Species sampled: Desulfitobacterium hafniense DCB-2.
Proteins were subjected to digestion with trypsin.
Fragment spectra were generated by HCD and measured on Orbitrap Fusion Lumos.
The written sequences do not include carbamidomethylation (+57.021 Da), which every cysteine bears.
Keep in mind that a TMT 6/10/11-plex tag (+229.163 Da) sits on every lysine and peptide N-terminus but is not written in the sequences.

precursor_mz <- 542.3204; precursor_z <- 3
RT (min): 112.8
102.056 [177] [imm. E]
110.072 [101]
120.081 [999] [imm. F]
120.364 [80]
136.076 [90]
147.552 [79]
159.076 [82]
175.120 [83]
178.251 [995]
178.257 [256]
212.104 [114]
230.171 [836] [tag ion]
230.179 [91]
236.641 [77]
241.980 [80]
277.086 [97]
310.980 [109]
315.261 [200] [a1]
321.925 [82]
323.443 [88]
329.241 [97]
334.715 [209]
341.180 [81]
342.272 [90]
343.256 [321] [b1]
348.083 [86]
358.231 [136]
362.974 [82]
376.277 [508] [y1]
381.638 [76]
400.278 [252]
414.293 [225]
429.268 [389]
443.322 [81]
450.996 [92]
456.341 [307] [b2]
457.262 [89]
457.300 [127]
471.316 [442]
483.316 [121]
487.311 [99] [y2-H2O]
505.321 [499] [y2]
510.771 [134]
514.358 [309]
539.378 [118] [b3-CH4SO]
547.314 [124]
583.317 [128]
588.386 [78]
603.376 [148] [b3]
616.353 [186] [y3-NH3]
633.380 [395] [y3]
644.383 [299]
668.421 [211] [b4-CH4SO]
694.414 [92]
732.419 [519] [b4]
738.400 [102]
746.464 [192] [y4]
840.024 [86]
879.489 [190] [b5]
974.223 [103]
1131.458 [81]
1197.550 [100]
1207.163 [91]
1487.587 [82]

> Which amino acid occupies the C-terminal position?
Residue: lysine (K).

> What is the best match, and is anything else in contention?
LLM[Oxidation]EFLQEK
Probability correct: 0.99

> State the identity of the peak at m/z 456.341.
That's b2 at m/z 456.341, in other words the first 2 residues (LL), charge 1+.

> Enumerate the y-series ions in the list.
y1, y2, y3 and y4.

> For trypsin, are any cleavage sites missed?
None.

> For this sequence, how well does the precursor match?
Expected m/z 542.3177; deviation +5.0 ppm.